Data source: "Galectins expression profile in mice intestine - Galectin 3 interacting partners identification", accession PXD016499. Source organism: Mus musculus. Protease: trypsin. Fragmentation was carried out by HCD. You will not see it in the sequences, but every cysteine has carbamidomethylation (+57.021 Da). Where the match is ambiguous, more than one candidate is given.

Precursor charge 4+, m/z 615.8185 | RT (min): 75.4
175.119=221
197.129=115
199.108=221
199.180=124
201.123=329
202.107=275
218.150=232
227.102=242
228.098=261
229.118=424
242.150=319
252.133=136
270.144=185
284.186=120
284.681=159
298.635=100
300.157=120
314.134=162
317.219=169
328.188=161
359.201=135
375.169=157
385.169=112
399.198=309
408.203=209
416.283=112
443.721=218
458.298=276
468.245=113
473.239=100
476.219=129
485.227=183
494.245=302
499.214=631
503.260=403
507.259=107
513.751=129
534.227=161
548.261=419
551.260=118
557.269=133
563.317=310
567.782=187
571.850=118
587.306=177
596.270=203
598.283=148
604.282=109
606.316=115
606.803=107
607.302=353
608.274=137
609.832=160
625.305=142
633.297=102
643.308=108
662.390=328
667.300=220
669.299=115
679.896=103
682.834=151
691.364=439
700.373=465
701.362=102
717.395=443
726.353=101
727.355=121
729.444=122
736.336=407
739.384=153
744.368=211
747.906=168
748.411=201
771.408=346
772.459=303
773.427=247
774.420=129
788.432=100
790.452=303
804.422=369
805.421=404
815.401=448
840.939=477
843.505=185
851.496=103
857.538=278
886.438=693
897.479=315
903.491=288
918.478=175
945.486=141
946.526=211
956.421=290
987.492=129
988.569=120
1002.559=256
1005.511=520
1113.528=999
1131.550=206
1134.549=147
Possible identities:
#1 (ac)-NIDNPAIADIYTEHAHQVVVAK: 75%
Neutral mass: 2459.245 Da
Matched peaks: y2 at 218.150 | y3 at 317.219 | y4 at 416.283 | y8 at 851.496 | y9 at 988.569 | y11++ at 609.832 | y12++ at 691.364 | y13++ at 747.906 | y14++ at 805.421 | y15++ at 840.939 | y16++ at 897.479 | b2 at 270.144 | b3 at 385.169 | b4 at 499.214 | b5 at 596.270 | b6 at 667.300 | y2-NH3 at 201.123 | y13-NH3++ at 739.384 | b2-H2O at 252.133 | b20-NH3++ at 1113.528 | a2 at 242.150 | internal IAD at 300.157 | internal PAIAD at 468.245 | y13++ M+1 at 748.411